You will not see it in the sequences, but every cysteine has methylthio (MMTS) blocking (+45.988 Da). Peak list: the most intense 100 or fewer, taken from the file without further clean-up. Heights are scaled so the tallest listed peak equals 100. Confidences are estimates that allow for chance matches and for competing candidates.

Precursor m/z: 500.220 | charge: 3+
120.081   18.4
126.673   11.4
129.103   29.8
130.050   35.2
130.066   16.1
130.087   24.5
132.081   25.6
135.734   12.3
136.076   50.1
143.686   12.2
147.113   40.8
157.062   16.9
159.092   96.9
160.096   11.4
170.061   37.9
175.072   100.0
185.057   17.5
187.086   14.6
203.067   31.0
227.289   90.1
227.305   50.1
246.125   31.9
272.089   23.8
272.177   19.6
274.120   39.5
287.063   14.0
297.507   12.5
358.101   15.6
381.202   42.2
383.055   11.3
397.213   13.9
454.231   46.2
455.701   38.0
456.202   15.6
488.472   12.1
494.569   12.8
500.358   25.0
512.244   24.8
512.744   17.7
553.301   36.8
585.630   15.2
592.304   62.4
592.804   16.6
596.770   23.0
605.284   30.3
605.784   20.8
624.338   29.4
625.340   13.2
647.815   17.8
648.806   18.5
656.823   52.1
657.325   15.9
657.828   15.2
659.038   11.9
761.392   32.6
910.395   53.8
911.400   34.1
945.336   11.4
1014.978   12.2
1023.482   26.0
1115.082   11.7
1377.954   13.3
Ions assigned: 129.103 y1-H2O; 130.087 y1-NH3; 136.076 imm. Y; 147.113 y1; 159.092 imm. W; 160.096 imm. W iso1; 175.072 a2; 185.057 b2-H2O; 203.067 b2; 246.125 int SW-CO; 272.089 b3-H2O; 274.120 int SW; 287.063 int CH; 358.101 int CHA; 381.202 y7^2; 397.213 y3; 454.231 y4; 455.701 y8^2; 456.202 y8^2 iso1; 512.244 y9^2; 512.744 y9^2 iso1; 553.301 y5; 596.770 y10-NH3^2; 605.284 y10^2; 605.784 y10^2 iso1; 624.338 y6; 625.340 y6 iso1; 648.806 y11^2; 761.392 y7; 910.395 y8; 911.400 y8 iso1; 1023.482 y9
Call: DSSWICHAVGSYK
P(correct): 99%
Neutral mass: 1497.638 Da
Stretches of unproven order: D1-S2, S11-Y12

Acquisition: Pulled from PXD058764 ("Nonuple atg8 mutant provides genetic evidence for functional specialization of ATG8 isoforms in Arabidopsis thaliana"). Organism(s): Arabidopsis thaliana. Sample conditions: strain: Col-0; material: seedlings, 7-day-old; extract: streptavidin pull-down of biotinylated proteins, on-bead trypsin digest. Enzyme used for proteolysis: trypsin. Peptides were fragmented with HCD and the spectra were recorded on Orbitrap Exploris 480.